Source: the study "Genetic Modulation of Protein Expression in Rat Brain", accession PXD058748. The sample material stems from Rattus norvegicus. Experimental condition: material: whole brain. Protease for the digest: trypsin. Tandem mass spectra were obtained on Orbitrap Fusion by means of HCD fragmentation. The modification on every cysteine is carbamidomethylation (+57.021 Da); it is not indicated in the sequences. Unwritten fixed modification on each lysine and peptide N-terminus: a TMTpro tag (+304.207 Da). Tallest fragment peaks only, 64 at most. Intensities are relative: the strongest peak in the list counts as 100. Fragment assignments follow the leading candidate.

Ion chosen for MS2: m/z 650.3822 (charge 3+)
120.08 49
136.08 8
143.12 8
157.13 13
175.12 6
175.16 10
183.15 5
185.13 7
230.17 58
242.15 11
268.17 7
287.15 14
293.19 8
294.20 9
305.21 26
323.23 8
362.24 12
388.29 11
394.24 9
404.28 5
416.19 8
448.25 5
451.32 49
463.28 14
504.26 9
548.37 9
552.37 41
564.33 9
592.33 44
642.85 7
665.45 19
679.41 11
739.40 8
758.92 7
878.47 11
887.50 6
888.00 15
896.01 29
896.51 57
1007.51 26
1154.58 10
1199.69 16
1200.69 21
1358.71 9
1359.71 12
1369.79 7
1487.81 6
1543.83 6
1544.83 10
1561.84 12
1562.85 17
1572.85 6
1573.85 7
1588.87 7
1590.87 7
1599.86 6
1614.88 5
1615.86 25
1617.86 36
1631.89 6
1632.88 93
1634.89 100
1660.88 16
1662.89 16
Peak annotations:
mz,ion
451.32,y1
552.37,y2
665.45,y3
679.41,y8++
362.24,b1
463.28,b2
592.33,b3
739.40,b4
448.25,b5++
642.85,b8++
878.47,b5-NH3
1007.51,b6-NH3
504.26,b6-NH3++
1154.58,b7-NH3
564.33,a3
120.08,immonium F
305.21,intact tag
Proposed sequence: GTEFREFLLTK [almost certain]
Mods: only the fixed ones | Monoisotopic mass: 1948.1279 Da | Mass error: -1.6 ppm | Bond coverage: 8 of 10 | Precursor neutral mass: 1948.125 Da